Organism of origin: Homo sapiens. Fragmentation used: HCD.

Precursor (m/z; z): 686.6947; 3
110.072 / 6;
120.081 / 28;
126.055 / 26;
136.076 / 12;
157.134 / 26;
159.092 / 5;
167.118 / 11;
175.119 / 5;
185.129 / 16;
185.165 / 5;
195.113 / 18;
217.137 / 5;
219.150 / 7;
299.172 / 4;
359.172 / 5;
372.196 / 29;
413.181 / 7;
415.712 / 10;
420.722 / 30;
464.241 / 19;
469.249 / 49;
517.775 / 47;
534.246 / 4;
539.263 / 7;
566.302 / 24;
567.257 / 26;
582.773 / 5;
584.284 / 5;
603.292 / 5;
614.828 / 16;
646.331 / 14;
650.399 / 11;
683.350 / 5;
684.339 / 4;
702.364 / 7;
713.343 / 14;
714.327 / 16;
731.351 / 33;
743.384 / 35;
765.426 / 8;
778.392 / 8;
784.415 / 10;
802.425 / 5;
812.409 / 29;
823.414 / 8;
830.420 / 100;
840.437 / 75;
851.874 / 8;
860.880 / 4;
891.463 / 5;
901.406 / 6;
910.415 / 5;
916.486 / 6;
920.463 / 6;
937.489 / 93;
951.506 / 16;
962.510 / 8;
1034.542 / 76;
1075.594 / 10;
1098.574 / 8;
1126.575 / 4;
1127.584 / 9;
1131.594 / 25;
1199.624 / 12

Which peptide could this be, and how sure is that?
QPFGPGFVPPPPPPPYGPGR
Chance of being right: 99%

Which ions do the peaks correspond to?
830.420 b8 | 937.489 y9 | 1034.542 y10 | 840.437 y8 | 469.249 y9(2+) | 517.775 y10(2+) | 743.384 y7 | 731.351 b7 | 420.722 y8(2+) | 812.409 b8-H2O | 372.196 y7(2+) | 120.081 F immonium | 567.257 b6-NH3 | 1131.594 y11 | 566.302 y11(2+) | 195.113 internal PP | 614.828 y12(2+) | 714.327 b7-NH3 | 646.331 y6 | 713.343 b7-H2O | 136.076 Y immonium | 167.118 internal PP-CO | 823.414 y8-NH3 | 413.181 b4-NH3 | 920.463 y9-NH3 | 359.172 internal FGPG | 175.119 y1 | 603.292 internal PFGPGF | 584.284 b6 | 802.425 a8

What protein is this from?
Submaxillary gland androgen-regulated protein 3B (SMR3B, P02814), residues 39 to 58.

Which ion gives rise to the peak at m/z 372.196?
The peak at m/z 372.196 is the ion y7(2+), which here means the last 7 residues (PPYGPGR), charge 2+.

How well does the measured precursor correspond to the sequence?
The m/z calculates to 686.6914, so the error is +4.8 ppm.

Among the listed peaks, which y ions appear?
y1, y6, y7, y8, y9, y10, y11 and y12.